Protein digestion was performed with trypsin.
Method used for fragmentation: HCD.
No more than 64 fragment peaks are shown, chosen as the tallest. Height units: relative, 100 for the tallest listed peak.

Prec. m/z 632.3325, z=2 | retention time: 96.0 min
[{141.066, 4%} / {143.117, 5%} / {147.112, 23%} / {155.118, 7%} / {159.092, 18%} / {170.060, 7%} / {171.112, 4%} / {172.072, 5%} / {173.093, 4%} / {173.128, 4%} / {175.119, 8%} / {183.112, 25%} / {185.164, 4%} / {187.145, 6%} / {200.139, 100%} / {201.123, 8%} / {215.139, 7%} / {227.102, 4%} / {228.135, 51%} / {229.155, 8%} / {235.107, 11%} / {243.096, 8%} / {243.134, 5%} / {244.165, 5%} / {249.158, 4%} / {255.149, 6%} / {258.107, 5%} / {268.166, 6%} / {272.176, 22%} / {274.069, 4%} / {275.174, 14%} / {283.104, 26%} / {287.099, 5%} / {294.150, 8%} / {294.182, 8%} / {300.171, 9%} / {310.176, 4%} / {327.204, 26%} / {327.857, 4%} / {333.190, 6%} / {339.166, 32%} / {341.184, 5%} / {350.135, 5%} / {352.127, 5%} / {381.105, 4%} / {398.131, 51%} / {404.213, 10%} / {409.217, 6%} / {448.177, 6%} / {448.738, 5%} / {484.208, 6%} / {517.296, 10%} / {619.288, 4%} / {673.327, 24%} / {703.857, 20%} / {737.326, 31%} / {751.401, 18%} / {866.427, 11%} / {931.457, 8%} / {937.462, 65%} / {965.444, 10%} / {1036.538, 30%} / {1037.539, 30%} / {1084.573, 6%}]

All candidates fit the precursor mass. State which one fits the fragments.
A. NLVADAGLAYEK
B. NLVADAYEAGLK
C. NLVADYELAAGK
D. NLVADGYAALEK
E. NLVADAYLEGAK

(E)

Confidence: 99%
Explained peaks: 143.117 internal-VA-28, 147.112 y_1, 171.112 internal-VA, 200.139 a_2, 201.123 y_2-17, 215.139 internal-LE-28, 228.135 b_2, 235.107 internal-AY, 243.134 internal-LE, 258.107 internal-ADA, 275.174 y_3, 310.176 b_3-17, 327.204 b_3, 350.135 internal-DAY, 404.213 y_4, 517.296 y_5, 751.401 y_7, 866.427 y_8, 937.462 y_9, 1036.538 y_10, 1037.539 y_10 iso1